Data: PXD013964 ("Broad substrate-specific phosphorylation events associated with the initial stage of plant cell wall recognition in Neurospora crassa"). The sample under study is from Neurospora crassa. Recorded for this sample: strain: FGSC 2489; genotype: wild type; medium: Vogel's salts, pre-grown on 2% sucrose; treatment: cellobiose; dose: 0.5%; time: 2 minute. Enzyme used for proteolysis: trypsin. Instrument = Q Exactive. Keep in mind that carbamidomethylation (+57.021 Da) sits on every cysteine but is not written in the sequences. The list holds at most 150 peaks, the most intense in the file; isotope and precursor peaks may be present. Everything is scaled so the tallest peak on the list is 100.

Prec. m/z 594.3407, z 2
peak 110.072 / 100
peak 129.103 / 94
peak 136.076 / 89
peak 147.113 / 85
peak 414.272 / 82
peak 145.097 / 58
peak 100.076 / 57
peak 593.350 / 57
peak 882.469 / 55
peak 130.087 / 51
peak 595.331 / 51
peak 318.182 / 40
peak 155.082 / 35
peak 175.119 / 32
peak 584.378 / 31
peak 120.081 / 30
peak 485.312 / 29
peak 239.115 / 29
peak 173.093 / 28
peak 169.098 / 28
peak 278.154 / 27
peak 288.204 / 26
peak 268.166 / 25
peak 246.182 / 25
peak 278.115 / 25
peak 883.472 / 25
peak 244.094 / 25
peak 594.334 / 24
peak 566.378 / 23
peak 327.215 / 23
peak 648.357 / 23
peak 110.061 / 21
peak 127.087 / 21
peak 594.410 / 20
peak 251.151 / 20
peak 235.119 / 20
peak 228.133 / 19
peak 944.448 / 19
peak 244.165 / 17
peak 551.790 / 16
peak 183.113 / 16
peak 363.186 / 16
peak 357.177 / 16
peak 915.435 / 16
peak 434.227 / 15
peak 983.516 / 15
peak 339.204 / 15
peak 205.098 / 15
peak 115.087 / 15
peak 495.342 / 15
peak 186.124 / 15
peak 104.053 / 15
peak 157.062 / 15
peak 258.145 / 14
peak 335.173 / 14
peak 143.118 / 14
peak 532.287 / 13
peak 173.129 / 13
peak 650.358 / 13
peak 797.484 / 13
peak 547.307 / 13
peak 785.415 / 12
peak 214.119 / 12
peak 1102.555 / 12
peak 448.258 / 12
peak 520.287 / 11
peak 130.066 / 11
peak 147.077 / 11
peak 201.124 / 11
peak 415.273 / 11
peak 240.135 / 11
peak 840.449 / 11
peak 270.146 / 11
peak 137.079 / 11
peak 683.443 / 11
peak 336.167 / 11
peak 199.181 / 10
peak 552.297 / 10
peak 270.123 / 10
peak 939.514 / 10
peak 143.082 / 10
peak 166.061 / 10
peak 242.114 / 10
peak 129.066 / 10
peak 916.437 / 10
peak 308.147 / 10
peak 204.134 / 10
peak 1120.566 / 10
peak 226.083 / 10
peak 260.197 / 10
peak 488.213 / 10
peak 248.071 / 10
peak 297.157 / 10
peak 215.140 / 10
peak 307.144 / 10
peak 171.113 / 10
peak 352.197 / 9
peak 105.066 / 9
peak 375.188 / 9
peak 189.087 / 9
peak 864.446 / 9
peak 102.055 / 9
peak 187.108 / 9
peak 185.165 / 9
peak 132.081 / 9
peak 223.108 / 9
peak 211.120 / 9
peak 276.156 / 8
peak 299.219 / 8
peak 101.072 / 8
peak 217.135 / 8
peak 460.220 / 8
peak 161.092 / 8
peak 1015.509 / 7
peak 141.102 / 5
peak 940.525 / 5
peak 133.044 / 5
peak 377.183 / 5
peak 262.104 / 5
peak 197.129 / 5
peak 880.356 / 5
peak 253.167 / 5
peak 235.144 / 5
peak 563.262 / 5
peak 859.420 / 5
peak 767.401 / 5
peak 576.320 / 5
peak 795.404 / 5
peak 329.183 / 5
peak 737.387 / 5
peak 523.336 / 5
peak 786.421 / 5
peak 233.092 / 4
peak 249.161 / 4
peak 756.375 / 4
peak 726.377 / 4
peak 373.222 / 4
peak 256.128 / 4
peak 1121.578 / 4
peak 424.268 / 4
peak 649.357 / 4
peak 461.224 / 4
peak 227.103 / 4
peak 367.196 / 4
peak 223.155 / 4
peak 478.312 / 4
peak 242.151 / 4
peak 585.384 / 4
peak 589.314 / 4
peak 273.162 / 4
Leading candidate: AGVYNVVAPAVK
How sure: secure
Modified residues: none | Theoretical neutral mass: 1186.6710 Da | Precursor error: -3.5 ppm | Matched intensity: 26% | Cleavages seen: 9 of 11 | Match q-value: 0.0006 | Protein: tRNA-dihydrouridine(47) synthase [NAD(P)(+)] (dus-3, Q7SG01) | Protein positions: 249-260 | Organism: Neurospora crassa | Order not fixed by the main ion series: A1-G2, P9-A10
Annotated peaks: 101.072 is a2 | 129.066 is b2 | 129.103 is y1-H2O | 130.087 is y1-NH3 | 136.076 is Y immonium | 137.079 is Y immonium 13C | 147.113 is y1 | 228.133 is b3 | 240.135 is internal APA | 246.182 is y2 | 268.166 is internal VAP | 339.204 is internal VAPA | 377.183 is internal VYN | 414.272 is y4 | 415.273 is y4 13C | 485.312 is y5 | 488.213 is b5-NH3 | 584.378 is y6 | 585.384 is y6 13C | 683.443 is y7 | 797.484 is y8